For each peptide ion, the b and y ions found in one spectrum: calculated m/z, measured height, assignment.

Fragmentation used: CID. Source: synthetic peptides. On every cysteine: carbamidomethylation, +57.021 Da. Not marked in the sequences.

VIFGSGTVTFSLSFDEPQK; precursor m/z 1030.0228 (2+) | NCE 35
360.228 9 b3
372.224 179 y3
417.250 15 b4
501.267 152 y4
504.282 33 b5
561.303 38 b6
599.293 36 y10++
616.294 127 y5
662.351 96 b7
699.351 14 y12++
761.419 203 b8
763.362 201 y6
778.386 9 y14++
850.394 659 y7
850.412 659 y16++
862.467 134 b9
923.947 861 y17++
963.478 292 y8
1009.535 169 b10
1050.510 593 y9
1096.567 45 b11
1197.579 316 y10
1209.651 79 b12
1296.683 56 b13
1298.626 999 y11
1397.695 272 y12
1443.752 34 b14
1498.742 107 y13
1555.764 158 y14
1558.779 109 b15
1642.796 62 y15
1687.821 200 b16
1699.817 59 y16
1784.874 10 b17
1846.886 32 y17
1912.933 40 b18

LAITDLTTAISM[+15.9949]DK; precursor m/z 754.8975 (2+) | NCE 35
262.140 22 y2
298.213 37 b3
391.192 2 y7++
399.260 49 b4
409.175 151 y3
496.207 999 y4
498.258 7 y9++
514.287 150 b5
555.771 1 y10++
606.295 18 y11++
609.291 392 y5
627.371 183 b6
662.837 262 y12++
680.328 300 y6
698.355 38 y13++
728.419 132 b7
781.376 382 y7
829.467 81 b8
882.424 680 y8
900.504 276 b9
995.508 405 y9
1013.588 483 b10
1100.620 100 b11
1110.535 235 y10
1211.582 358 y11
1247.655 17 b12
1324.667 72 y12
1362.682 24 b13
1395.704 8 y13

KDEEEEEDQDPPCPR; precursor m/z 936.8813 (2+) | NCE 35
272.172 4 y2
373.172 4 b3
432.202 6 y3
435.200 1 y7++
502.214 7 b4
529.255 10 y4
624.231 1 b10++
626.308 999 y5
631.257 7 b5
721.284 1 b12++
741.335 9 y6
760.300 12 b6
815.320 1 y13++
849.825 1 b14++
869.393 41 y7
889.342 22 b7
984.420 17 y8
1004.369 84 b8
1113.463 17 y9
1132.428 16 b9
1242.505 15 y10
1247.455 748 b10
1344.507 2 b11
1371.548 8 y11
1441.560 1 b12
1500.591 5 y12
1601.591 9 b13
1629.633 5 y13
1698.644 1 b14
1744.660 4 y14

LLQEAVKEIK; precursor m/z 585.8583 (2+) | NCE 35
227.175 126 b2
260.197 498 y2
308.705 3 y5++
344.224 10 y6++
355.234 87 b3
389.239 127 y3
391.742 6 b7++
408.745 11 y7++
456.263 48 b8++
472.774 639 y8++
484.277 73 b4
512.805 35 b9++
517.334 190 y4
529.316 500 y9++
555.314 119 b5
616.403 215 y5
654.382 200 b6
687.440 339 y6
782.477 66 b7
816.483 592 y7
911.520 999 b8
944.541 547 y8
1024.604 395 b9
1057.625 26 y9

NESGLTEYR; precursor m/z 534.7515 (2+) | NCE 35
175.119 13 y1
244.093 279 b2
331.125 61 b3
338.182 98 y2
341.182 5 y5++
388.146 14 b4
413.209 11 y7++
467.225 86 y3
477.730 24 y8++
501.230 127 b5
568.273 279 y4
602.278 35 b6
681.357 68 y5
731.321 26 b7
738.378 293 y6
825.410 999 y7
894.384 13 b8
954.453 9 y8

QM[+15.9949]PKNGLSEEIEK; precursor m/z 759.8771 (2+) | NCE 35
276.101 254 b2
276.155 254 y2
373.154 127 b3
389.239 161 y3
393.202 28 b7++
424.224 35 y7++
501.240 49 b9++
501.249 49 b4
518.282 240 y4
565.761 42 b10++
615.292 25 b5
622.303 728 b11++
622.330 728 y11++
647.325 63 y5
672.313 64 b6
686.824 292 b12++
695.848 352 y12++
734.357 259 y6
785.397 14 b7
847.441 50 y7
872.429 8 b8
904.462 322 y8
1001.472 89 b9
1018.505 359 y9
1130.515 62 b10
1146.600 13 y10
1243.599 999 b11
1243.653 999 y11
1372.641 53 b12
1390.688 16 y12

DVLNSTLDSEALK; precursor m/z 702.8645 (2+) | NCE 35
215.103 130 b2
260.197 47 y2
328.187 221 b3
331.234 68 y3
388.213 30 y7++
438.737 1 y8++
442.230 211 b4
460.277 92 y4
482.253 8 y9++
529.262 239 b5
539.275 27 y10++
547.309 190 y5
595.817 999 y11++
630.309 136 b6
645.351 38 y12++
662.336 538 y6
743.393 146 b7
775.420 508 y7
858.420 140 b8
876.467 463 y8
945.452 98 b9
963.499 592 y9
1074.495 48 b10
1077.542 768 y10
1145.532 76 b11
1190.626 235 y11
1258.616 218 b12

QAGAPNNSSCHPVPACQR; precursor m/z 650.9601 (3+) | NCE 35
200.103 6 b2
232.108 1 y3++
257.124 5 b3
303.178 1 y2
316.153 24 y5++
328.162 24 b4
414.213 30 y7++
425.214 1 b5
463.208 5 y3
482.743 28 y8++
534.245 4 y4
539.257 1 b6
562.731 28 b11++
562.758 28 y9++
606.274 35 y10++
611.257 1 b12++
631.298 192 y5
653.300 1 b7
660.791 3 b13++
706.812 49 y12++
709.318 1 b14++
730.366 8 y6
740.332 1 b8
744.836 1 b15++
763.833 25 y13++
812.359 999 y14++
827.364 119 b9
827.419 119 y7
847.878 29 y15++
876.389 265 y16++
888.881 4 b17++
964.478 2 y8
1124.454 1 b11
1124.509 1 y9
1211.541 1 y10
1221.507 1 b12
1298.573 1 y11
1320.575 1 b13

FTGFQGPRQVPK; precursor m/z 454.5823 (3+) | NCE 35
147.113 1 y1
236.150 1 y4++
244.166 4 y2
249.123 101 b2
306.145 1 b3
314.200 1 y5++
343.234 1 y3
362.727 2 y6++
391.238 12 y7++
446.227 6 b8++
471.293 1 y4
510.257 1 b9++
528.801 25 y9++
557.312 999 y10++
559.791 5 b10++
581.272 1 b5
607.836 198 y11++
608.317 198 b11++
638.293 2 b6
724.446 1 y6
891.447 1 b8
909.526 1 y8

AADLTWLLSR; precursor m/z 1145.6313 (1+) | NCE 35
371.193 4 b4
375.235 5 y3
472.240 9 b5
488.319 11 y4
658.320 19 b6
674.398 23 y5
771.404 23 b7
775.446 23 y6
884.488 11 b8
888.530 999 y7
971.520 3 b9
1003.557 61 y8
1074.594 4 y9

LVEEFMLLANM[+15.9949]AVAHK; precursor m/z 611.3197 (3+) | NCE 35
213.160 43 b2
263.161 1 y5++
284.172 1 y2
342.202 6 b3
355.209 4 y3
393.700 3 y7++
429.219 6 y8++
454.277 5 y4
471.245 10 b4
485.761 12 y9++
525.314 3 y5
542.303 9 y10++
681.357 41 y12++
745.878 72 y13++
749.354 3 b6
786.393 6 y7
810.400 999 y14++
843.423 4 b15++
857.430 3 y8
859.934 25 y15++
862.438 2 b7
970.514 2 y9
975.522 3 b8
1046.559 1 b9
1378.675 1 b12

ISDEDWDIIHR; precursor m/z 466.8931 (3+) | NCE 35
156.593 7 y2++
175.119 16 y1
201.123 90 b2
213.135 10 y3++
269.677 25 y4++
312.178 43 y2
316.150 8 b3
327.190 13 y5++
420.230 83 y6++
425.262 89 y3
445.193 9 b4
477.743 30 y7++
538.346 27 y4
542.265 51 y8++
560.220 29 b5
599.778 999 y9++
612.780 5 b10++
643.294 811 y10++
653.373 20 y5
746.299 2 b6
839.452 10 y6
861.326 42 b7
954.479 4 y7
974.410 14 b8
1083.522 1 y8
1087.494 1 b9